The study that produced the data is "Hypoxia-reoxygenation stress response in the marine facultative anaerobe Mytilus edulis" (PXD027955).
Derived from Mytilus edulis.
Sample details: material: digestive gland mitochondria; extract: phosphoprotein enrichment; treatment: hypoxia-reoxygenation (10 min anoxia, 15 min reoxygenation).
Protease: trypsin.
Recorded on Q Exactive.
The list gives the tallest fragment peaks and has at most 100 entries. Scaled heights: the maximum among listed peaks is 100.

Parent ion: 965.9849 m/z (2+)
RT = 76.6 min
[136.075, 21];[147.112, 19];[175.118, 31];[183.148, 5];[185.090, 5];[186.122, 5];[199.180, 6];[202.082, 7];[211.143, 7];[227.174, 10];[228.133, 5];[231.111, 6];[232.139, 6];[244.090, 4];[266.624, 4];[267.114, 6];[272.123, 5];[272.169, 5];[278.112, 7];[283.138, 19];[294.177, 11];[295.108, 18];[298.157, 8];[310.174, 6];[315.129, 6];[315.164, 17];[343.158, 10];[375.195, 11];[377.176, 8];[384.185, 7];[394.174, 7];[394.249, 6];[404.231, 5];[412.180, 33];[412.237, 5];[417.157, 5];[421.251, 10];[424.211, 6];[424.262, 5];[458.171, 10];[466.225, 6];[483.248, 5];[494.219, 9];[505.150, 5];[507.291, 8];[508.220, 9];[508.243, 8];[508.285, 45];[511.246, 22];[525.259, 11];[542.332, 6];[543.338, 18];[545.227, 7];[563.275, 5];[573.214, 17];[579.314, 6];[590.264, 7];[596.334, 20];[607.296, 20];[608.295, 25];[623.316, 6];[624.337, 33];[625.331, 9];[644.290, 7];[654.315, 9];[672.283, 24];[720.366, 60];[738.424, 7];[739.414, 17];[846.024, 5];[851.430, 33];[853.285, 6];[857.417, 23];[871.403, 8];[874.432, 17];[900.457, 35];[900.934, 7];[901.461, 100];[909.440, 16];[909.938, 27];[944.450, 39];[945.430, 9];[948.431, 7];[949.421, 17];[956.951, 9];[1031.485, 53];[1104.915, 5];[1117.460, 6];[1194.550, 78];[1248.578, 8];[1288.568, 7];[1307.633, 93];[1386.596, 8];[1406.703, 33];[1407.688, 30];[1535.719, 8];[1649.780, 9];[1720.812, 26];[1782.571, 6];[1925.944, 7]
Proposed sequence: IPANEVLYSSHPDYIGR
Confidence: very high, 99%
Chemical formula: C87H131N23O27; Calculated monoisotopic mass: 1929.9585 Da; Error: -1.7 ppm; Taxon: Mytilus edulis; Measured neutral mass: 1929.955 Da; Order not shown by the fragments: Y14-I15
Peaks accounted for:
ion	m/z
imm(Y)	136.075
y1	175.118
a2	183.148
b2	211.143
y2	232.139
int. NE	244.090
int. PAN	283.138
int. ANE	315.129
int. NEV	343.158
int. PANE	412.180
b5-NH3	508.243
y4	508.285
int. PANEV	511.246
b5	525.259
a6	596.334
b6-NH3	607.296
y5	623.316
b6	624.337
y11^2	654.315
y6	720.366
y7	857.417
y16-NH3^2	900.934
y16^2	909.440
y16^2+i	909.938
y8	944.450
y9	1031.485
y10	1194.550
y11	1307.633
y12	1406.703
y13	1535.719
y14	1649.780
y15	1720.812